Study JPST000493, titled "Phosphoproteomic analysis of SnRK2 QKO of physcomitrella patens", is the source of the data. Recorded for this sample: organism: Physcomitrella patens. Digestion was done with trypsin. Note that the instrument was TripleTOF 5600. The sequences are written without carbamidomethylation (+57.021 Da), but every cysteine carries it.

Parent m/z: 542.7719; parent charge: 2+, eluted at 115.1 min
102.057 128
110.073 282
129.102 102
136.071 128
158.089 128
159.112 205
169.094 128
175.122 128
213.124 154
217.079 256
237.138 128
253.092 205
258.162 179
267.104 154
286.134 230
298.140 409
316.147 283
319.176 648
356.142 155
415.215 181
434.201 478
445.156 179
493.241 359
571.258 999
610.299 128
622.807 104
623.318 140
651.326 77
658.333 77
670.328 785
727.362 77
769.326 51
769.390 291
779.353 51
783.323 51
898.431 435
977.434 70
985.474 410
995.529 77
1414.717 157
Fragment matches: 175.122 = y1+ +R; 319.176 = y3+ +SG; 434.201 = y4+ +D; 571.258 = y5+ +H; 286.134 = y5++; 670.328 = y6+ +V; 769.390 = y7+ +V; 898.431 = y8+ +E; 985.474 = y9+ +S; 493.241 = y9++; 316.147 = b3+ +VSE; 415.215 = b4+ +V; 169.094 = b2-H2O+; 298.140 = b3-H2O+; 159.112 = a2+; 253.092 = HD internal; 110.073 = immonium H
Call: VSEVVHDSGR
Certainty: 99%
PTMs: none; Theoretical neutral mass: 1083.5309 Da; Precursor error: -1.5 ppm; Bonds covered: 8 of 9; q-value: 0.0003